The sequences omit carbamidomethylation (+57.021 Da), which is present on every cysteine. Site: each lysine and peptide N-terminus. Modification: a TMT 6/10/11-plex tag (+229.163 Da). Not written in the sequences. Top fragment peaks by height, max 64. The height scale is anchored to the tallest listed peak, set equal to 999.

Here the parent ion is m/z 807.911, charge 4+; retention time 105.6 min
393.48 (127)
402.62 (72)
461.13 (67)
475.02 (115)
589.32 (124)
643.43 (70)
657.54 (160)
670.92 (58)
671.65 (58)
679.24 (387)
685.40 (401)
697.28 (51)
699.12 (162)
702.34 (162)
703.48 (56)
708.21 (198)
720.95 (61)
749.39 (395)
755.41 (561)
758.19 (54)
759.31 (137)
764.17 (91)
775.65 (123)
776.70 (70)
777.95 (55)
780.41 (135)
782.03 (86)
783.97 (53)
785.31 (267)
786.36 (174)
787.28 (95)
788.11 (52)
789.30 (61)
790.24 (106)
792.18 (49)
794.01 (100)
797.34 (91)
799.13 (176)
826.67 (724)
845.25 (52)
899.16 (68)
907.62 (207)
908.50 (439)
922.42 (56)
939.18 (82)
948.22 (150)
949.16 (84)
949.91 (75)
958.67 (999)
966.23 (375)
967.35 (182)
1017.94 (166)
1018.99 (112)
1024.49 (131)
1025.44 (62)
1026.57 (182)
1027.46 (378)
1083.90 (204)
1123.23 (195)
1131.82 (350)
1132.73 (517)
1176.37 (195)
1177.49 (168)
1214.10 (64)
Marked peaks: y5 at 697.28, y7 +EL at 939.18, y11^2 at 826.67, y12^2 +Y at 907.62, y13^2 +T at 958.67, y14^2 +H at 1027.46, y15^2 +L at 1083.90, y16^2 +P at 1131.82, b2 +AC at 461.13, b4 +QL at 702.34, b6 +TY at 966.23, b8 +PL at 1176.37, b9^2 +H at 657.54, b11^2 +TY at 789.30, b15^3 at 764.17, y6-H2O at 792.18, y14-H2O^2 at 1017.94, b5-H2O at 785.31, b6-H2O at 948.22, b11-H2O^2 at 780.41, b4 M+1 at 703.48, b5-H2O M+1 at 786.36, b6-H2O M+1 at 949.16, b6 M+1 at 967.35, b8 M+1 at 1177.49
Putative IDs:
#1 ACQLTYPLHTYPKEEELYACQR (confidence 99%)
Chemical formula: C138[13C]8H224N34[15N]2O42S2; Matched intensity: 48%; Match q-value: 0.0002; From protein: Transmembrane protein 59 (TMEM59, Q9BXS4); Protein positions: 51-72; Protein's organism: Homo sapiens; Neutral mass: 3227.615 Da

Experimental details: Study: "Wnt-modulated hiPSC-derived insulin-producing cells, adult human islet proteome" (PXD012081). The sample under study is from Homo sapiens. Digestion enzyme: trypsin. Instrument: Orbitrap Fusion, CID. Expect fragment mass errors of up to 0.5 m/z.